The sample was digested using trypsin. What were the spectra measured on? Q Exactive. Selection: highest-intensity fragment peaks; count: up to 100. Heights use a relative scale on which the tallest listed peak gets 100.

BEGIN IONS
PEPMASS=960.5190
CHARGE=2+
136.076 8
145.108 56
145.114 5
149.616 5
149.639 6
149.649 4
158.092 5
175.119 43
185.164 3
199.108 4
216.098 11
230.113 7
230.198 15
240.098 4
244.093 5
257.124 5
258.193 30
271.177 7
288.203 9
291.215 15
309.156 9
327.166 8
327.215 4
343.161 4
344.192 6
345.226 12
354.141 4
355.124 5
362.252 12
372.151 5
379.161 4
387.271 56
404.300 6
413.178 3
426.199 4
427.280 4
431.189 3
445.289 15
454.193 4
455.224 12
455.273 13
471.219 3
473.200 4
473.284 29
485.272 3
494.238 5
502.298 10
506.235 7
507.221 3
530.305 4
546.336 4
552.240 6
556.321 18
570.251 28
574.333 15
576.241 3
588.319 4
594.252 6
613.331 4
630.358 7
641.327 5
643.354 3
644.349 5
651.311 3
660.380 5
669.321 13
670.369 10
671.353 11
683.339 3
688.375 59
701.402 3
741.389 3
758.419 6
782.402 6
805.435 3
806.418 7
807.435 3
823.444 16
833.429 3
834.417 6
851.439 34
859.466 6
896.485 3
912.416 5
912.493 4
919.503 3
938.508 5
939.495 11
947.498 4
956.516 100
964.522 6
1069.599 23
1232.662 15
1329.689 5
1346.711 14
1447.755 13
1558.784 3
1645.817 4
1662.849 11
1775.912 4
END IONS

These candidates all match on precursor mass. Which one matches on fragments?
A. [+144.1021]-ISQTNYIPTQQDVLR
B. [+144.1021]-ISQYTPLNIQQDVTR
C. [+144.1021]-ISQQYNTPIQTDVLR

Best fit: A
b and y ions matched in the spectrum: 20 for A, 7 for B and 9 for C.

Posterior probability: 99%
Fragment assignments:
| m/z | ion |
|---|---|
| 175.119 | y1 +R |
| 288.203 | y2 +L |
| 387.271 | y3 +V |
| 502.298 | y4 +D |
| 630.358 | y5 +Q |
| 758.419 | y6 +Q |
| 859.466 | y7 +T |
| 956.516 | y8 +P |
| 1069.599 | y9 +I |
| 1232.662 | y10 +Y |
| 1346.711 | y11 +N |
| 1447.755 | y12 +T |
| 1662.849 | y14 +SQ |
| 258.193 | b1 +[+144.1021]-I |
| 345.226 | b2 +S |
| 473.284 | b3 +Q |
| 574.333 | b4 +T |
| 688.375 | b5 +N |
| 851.439 | b6 +Y |
| 964.522 | b7 +I |
| 158.092 | y1-NH3 |
| 271.177 | y2-NH3 |
| 485.272 | y4-NH3 |
| 613.331 | y5-NH3 |
| 741.389 | y6-NH3 |
| 938.508 | y8-H2O |
| 939.495 | y8-NH3 |
| 1329.689 | y11-NH3 |
| 1558.784 | y13-NH3 |
| 1645.817 | y14-NH3 |
| 327.215 | b2-H2O |
| 455.273 | b3-H2O |
| 556.321 | b4-H2O |
| 670.369 | b5-H2O |
| 671.353 | b5-NH3 |
| 833.429 | b6-H2O |
| 834.417 | b6-NH3 |
| 947.498 | b7-NH3 |
| 230.198 | a1 |
| 445.289 | a3 |
| 546.336 | a4 |
| 660.380 | a5 |
| 823.444 | a6 |
| 199.108 | int PT |
| 216.098 | int SQ |
| 230.113 | int QT |
| 244.093 | int QD |
| 257.124 | int QQ |
| 309.156 | int PTQ-H2O |
| 327.166 | int PTQ |
| 343.161 | int QDV |
| 372.151 | int QQD |
| 379.161 | int TNY |
| 431.189 | int SQTN |
| 455.224 | int PTQQ |
| 471.219 | int QQDV |
| 473.200 | int TQQD |
| 507.221 | int QTNY |
| 570.251 | int PTQQD |
| 669.321 | int PTQQDV |
| 136.076 | Imm-Y |
| 145.108 | whole tag |